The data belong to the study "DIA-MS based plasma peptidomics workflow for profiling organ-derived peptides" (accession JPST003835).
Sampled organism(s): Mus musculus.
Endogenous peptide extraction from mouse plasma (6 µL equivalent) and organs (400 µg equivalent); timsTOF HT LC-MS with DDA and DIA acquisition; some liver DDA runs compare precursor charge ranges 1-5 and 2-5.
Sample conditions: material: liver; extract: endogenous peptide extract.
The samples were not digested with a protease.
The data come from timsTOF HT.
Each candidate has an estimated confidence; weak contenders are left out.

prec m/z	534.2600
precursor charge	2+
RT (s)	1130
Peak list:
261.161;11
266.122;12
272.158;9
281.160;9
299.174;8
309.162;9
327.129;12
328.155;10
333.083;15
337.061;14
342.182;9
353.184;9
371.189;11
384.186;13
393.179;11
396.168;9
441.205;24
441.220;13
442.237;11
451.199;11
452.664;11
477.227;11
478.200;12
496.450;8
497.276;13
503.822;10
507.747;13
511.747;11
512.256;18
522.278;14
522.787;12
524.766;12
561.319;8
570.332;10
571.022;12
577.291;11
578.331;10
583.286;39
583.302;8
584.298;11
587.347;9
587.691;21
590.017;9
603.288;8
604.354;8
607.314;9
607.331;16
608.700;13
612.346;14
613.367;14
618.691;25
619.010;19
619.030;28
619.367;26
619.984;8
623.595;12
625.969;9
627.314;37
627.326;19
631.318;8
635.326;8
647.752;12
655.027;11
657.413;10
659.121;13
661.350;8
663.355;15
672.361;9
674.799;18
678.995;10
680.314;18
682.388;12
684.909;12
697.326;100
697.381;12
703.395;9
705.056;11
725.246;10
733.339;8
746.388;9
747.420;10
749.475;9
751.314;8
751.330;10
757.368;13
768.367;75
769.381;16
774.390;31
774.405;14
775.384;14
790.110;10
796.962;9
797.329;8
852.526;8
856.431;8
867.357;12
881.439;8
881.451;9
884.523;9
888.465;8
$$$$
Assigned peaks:
y3 +HLD: 384.186
y4 +G: 441.205
y5 +A: 512.256
y6 +A: 583.286
y7 +N: 697.326
y8 +A: 768.367
y9 +L: 881.451
y9 2+: 441.220
b4: 371.189
b7 +NAA: 627.314
y8-NH3: 751.330
b4-H2O: 353.184
a3: 272.158
internal LAN: 299.174
Possible peptides: {"DALANAAGHLD": "99%"}
Modified residues: none
Chemical formula: C44H70N14O17
Mass error: +1.0 ppm
Matched intensity: 27%
Bond coverage: 7 of 10
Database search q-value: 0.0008
Neutral mass: 1066.505 Da
Order taken from the database: D1-A2, H9-D11